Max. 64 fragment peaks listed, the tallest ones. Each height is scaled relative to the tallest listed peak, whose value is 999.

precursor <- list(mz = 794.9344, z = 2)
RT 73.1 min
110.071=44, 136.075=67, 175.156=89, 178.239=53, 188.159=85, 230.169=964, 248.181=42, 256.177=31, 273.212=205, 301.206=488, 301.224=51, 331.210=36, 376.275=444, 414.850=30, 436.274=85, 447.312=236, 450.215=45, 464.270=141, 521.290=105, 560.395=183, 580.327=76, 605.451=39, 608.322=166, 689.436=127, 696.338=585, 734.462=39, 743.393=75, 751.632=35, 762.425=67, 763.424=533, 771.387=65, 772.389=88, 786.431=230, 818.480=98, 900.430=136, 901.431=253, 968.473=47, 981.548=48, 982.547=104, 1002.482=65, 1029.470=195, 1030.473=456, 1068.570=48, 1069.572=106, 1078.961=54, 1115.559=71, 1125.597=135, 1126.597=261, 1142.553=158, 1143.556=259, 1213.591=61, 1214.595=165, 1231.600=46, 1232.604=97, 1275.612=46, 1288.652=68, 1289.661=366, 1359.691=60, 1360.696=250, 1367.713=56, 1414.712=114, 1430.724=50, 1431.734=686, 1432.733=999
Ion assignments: y1 +K(+229.16) (376.275); y2 +A (447.312); y3 +L (560.395); y4 +E (689.436); y5 +E (818.480); y6 +Y (981.548); y7 +S (1068.570); y8 +G (1125.597); y9 +Y (1288.652); b1 +(+229.16)-A (301.206); b2 +Y (464.270); b3 +G (521.290); b4 +S (608.322); b5 +Y (771.387); b6 +E (900.430); b7 +E (1029.470); b8 +L (1142.553); b9 +A (1213.591); a1 (273.212); a2 (436.274); a4 (580.327); a5 (743.393); Imm-Y (136.075); tag ion (230.169)
Sequences that fit:
  (+229.16)-AYGSYEELAK(+229.16): high
Formula: C67[13C]8H115N13[15N]2O22
Share of listed intensity explained: 39%
From protein: Trans-1,2-dihydrobenzene-1,2-diol dehydrogenase (BAX, A0ABI7Y9R1)
Location: 54-63
Stretches of unproven order: none

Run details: In terms of species, the sample is from Felis catus. Sample conditions: material: kidney cortex. Digestion was done with trypsin. Acquisition instrument: Orbitrap Fusion Lumos.